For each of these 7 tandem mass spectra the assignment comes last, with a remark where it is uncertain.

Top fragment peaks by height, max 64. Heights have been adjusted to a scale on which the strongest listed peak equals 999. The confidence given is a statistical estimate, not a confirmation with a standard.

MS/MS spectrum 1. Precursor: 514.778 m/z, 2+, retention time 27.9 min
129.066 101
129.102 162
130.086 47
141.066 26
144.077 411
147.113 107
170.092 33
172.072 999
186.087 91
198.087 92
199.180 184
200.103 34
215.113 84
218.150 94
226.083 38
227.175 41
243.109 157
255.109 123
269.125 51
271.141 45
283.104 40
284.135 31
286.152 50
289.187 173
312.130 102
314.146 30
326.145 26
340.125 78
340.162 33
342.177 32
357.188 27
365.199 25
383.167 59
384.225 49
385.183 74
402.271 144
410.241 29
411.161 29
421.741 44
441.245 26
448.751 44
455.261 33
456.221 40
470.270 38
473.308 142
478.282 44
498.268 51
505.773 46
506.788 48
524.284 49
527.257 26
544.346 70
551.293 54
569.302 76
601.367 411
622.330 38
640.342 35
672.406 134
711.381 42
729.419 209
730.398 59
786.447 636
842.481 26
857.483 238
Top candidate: [Carbamidomethyl]-GGAGGAGAALAAK, low, 60%
Assigned peaks:
ion	m/z
internal GA	129.066
y1-H2O	129.102
y1-NH3	130.086
a2	144.077
y1	147.113
b2	172.072
internal GAG	186.087
internal AGA	200.103
a3	215.113
y2	218.150
b3	243.109
internal AGAA	271.141
y3	289.187
y4	402.271
y5	473.308
prec-H2O++	505.773
y6	544.346
y7	601.367
y8	672.406
y9	729.419
y10	786.447
y11	857.483

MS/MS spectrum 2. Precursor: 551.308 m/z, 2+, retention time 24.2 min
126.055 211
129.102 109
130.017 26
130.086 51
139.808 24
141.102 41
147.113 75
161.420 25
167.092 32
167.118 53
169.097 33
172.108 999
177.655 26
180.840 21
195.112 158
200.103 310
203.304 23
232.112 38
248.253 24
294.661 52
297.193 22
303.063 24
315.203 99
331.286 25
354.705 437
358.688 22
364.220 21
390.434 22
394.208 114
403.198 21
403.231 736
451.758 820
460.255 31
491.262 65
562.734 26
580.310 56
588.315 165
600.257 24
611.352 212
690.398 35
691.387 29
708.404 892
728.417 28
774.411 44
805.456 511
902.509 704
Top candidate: [Carbamidomethyl]-AAPPPPAQPAK, moderate, 75%
Assigned peaks:
ion	m/z
y1-H2O	129.102
y1-NH3	130.086
internal AP-CO	141.102
y1	147.113
internal PP-CO	167.118
internal AP	169.097
a2	172.108
internal PP	195.112
b2	200.103
y3-H2O	297.193
y3	315.203
y7++	354.705
b4	394.208
y8++	403.231
y9++	451.758
internal PPPPA	460.255
b5	491.262
b6	588.315
y6	611.352
y7	708.404
y8	805.456
y9	902.509

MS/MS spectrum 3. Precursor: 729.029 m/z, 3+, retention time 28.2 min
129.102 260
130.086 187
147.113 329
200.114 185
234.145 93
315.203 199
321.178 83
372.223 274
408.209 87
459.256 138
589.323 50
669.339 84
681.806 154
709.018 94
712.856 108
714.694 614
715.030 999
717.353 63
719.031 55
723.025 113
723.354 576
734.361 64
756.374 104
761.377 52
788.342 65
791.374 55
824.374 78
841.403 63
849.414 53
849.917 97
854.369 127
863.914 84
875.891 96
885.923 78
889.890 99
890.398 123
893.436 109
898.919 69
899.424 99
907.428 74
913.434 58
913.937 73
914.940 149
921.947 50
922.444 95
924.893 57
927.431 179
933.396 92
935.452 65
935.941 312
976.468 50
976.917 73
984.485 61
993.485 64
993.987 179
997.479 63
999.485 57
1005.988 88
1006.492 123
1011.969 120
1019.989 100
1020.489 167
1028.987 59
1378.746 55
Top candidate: [Carbamyl]-RPNRPSIASNNSSSSQSGPAK, moderate, 75%
Assigned peaks:
ion	m/z
y1-H2O	129.102
y1-NH3	130.086
y1	147.113
b1	200.114
y3	315.203
y4	372.223
y5	459.256
b12++	669.339
b13++	712.856
prec-H2O+++	723.025
prec-NH3+++	723.354
b6-NH3	734.361
b14++	756.374
y8	761.377
b15-NH3++	791.374
b16++	863.914
b17-NH3++	898.919
b17-NH3++ isotope	899.424
b17++	907.428
b18-NH3++	927.431
y10	935.452
b18++	935.941
y20++	993.485
b20++	1019.989
b20++ isotope	1020.489

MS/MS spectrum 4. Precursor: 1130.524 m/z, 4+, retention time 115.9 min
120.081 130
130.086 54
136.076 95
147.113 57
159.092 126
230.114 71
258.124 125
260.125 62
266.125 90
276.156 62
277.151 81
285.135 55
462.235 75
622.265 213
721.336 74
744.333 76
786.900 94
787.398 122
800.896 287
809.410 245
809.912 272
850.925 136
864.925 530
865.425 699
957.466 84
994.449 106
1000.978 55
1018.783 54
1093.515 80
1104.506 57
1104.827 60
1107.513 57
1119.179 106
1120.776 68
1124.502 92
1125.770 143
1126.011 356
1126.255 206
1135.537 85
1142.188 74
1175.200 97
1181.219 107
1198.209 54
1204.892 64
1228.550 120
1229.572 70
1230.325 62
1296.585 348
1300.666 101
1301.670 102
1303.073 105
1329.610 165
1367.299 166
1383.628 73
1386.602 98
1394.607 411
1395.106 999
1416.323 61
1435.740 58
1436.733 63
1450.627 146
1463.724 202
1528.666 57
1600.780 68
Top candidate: WALPARMAQAGFYHQPSPSGDDRAMC[Carbamidomethyl]FTC[Carbamidomethyl]LVC[Carbamidomethyl]LVC[Carbamidomethyl]WEK via the M+3 peak, high, 85%
Explained intensity: 54%; Backbone bonds with an ion: 13 of 37
Assigned peaks:
ion	m/z
imm(F)	120.081
y1-NH3	130.086
imm(Y)	136.076
y1	147.113
imm(W)	159.092
b2	258.124
y2	276.156
y3	462.235
y4	622.265
y5	721.336
b14++	800.896
b7-NH3	809.410
b15++	864.925
b15++ isotope	865.425
y7	994.449
y8	1093.515
y17++	1124.502
b12	1300.666
b12 isotope	1301.670
y23++	1394.607
y23++ isotope	1395.106
a13	1435.740
a13 isotope	1436.733
b13	1463.724
b14	1600.780

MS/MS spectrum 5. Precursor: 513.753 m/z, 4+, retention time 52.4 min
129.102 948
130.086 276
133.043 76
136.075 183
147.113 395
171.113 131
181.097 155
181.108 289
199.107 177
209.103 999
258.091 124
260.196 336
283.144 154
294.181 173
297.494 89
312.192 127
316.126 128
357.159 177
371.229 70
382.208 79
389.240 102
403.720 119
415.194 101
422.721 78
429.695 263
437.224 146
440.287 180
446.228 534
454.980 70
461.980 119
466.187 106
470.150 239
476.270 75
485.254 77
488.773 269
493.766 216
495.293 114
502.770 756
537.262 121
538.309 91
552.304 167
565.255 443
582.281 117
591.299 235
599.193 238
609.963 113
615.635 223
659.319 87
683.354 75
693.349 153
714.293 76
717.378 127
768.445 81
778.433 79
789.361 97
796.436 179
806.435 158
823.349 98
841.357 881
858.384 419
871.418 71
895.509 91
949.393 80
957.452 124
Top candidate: HAPC[Carbamidomethyl]VKPTLVC[Carbamidomethyl]T[Dehydrated]DSDELK, low, 50%; alternatively HAPC[Carbamidomethyl]VKPTLVC[Carbamidomethyl]TD[Dehydrated]SDELK, low, 40%
Assigned peaks under the best match:
ion	m/z
y1-H2O	129.102
y1-NH3	130.086
imm(C(cam))	133.043
y1	147.113
internal PT-CO	171.113
internal PT-H2O	181.097
a2	181.108
internal PT	199.107
b2	209.103
internal PC[Carbamidomethyl]	258.091
y2	260.196
internal PTL-H2O	294.181
internal PTL	312.192
internal PC[Carbamidomethyl]V	357.159
y3-H2O	371.229
y3	389.240
b8-H2O++	437.224
internal KPTL	440.287
b8++	446.228
b4	466.187
internal PC[Carbamidomethyl]VK	485.254
b9-H2O++	493.766
b9++	502.770
a5	537.262
b10++	552.304
b5	565.255
y5	591.299
internal PC[Carbamidomethyl]VKPT	683.354
b6	693.349
y7	789.361
y8	949.393

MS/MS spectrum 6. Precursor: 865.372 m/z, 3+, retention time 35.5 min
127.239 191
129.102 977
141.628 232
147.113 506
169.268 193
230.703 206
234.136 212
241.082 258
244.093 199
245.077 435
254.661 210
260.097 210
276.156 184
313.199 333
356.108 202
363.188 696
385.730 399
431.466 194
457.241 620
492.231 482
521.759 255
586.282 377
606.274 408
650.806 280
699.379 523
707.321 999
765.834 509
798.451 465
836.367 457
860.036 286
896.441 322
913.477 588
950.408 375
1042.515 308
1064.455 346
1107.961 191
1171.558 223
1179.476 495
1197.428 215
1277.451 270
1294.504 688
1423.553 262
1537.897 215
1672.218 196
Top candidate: [Carbamyl]-IRKEEVDEEEDDNNETNESEK, high, 85%
Explained intensity: 77%; Backbone bonds with an ion: 17 of 20; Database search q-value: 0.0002
Assigned peaks:
ion	m/z
a1	129.102
y1	147.113
internal NE	244.093
internal DE	245.077
y2	276.156
b2	313.199
y3	363.188
b7++	457.241
y4	492.231
b8++	521.759
b9++	586.282
y5	606.274
b10++	650.806
b5	699.379
y6	707.321
b12++	765.834
b6	798.451
y7	836.367
b7-NH3	896.441
b7	913.477
y8	950.408
b8	1042.515
y9	1064.455
b18-NH3++	1107.961
b9	1171.558
y10	1179.476
y11	1294.504
y12	1423.553

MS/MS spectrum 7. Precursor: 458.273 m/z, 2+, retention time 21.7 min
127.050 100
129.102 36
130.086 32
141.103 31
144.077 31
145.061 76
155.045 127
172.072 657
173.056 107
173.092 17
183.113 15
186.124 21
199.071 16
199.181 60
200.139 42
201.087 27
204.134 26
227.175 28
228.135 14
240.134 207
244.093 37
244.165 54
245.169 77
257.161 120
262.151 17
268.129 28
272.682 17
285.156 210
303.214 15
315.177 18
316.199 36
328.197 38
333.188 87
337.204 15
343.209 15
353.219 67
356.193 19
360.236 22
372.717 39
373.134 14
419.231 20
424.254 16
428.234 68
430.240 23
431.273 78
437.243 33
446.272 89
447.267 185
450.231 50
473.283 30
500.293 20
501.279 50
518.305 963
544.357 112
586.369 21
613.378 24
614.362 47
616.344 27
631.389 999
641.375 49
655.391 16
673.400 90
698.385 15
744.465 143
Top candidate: [Carbamyl]-GALLKGWK, moderate, 80%
Assigned peaks:
ion	m/z
y1-H2O	129.102
y1-NH3	130.086
a2	144.077
b2	172.072
internal KG	186.124
internal LL-CO	199.181
internal LL	227.175
a3	257.161
b3	285.156
y2-H2O	315.177
y5++	316.199
y2	333.188
y4-H2O	500.293
y4-NH3	501.279
y4	518.305
y5-NH3	614.362
y5	631.389
y6	744.465

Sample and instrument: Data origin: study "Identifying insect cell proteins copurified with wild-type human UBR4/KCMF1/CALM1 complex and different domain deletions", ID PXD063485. The biological material was derived from Trichoplusia ni. Experimental condition: strain: High Five cells; material: purified recombinant human UBR4/KCMF1/CALM1 complex with copurified insect proteins; extract: HisTrap affinity and size-exclusion purification. The protease here was trypsin. The instrument in this experiment was Orbitrap Exploris 480; ions were fragmented by HCD.